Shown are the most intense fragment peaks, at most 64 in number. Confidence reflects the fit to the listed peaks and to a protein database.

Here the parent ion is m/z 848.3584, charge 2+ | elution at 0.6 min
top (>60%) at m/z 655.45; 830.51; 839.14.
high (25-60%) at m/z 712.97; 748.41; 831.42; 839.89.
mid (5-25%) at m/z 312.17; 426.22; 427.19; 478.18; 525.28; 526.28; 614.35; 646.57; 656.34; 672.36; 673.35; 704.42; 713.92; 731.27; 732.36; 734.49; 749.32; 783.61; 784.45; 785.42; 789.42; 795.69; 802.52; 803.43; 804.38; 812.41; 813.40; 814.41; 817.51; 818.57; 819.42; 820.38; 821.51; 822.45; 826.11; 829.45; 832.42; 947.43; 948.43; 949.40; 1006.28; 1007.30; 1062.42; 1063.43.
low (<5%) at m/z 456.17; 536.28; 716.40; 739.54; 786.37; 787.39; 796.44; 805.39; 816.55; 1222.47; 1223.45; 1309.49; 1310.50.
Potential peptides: {"EAAN[Deamidated]SC[Carbamidomethyl]DQFFVNHR": 0.95}
Molecular formula: C71H102N22O25S; Monoisotopic mass: 1694.7107 Da; Share of listed intensity explained: 46%; Bond coverage: 11 of 13; Neutral mass: 1694.702 Da; Order not shown by the fragments: E1-A2, H13-R14
Peak assignments:
655.45 → y10++
839.14 → precursor-H2O++
712.97 → y11++
748.41 → y12++
947.43 → y7+
426.22 → y3+
672.36 → y5+
948.43 → y7+ isotope
819.42 → y6+
525.28 → y4+
312.17 → y2+
1006.28 → b9-H2O+
732.36 → b7-NH3+
1062.42 → y8+
731.27 → b7-H2O+
1222.47 → y9+
1309.49 → y10+
1310.50 → y10+ isotope
456.17 → b5-H2O+

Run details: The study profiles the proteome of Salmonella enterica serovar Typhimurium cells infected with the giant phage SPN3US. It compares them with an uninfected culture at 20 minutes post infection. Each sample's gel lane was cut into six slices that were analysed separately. Digested with trypsin. The instrument was LTQ Orbitrap Velos. MS2 resolution: low (0.5 m/z tolerance).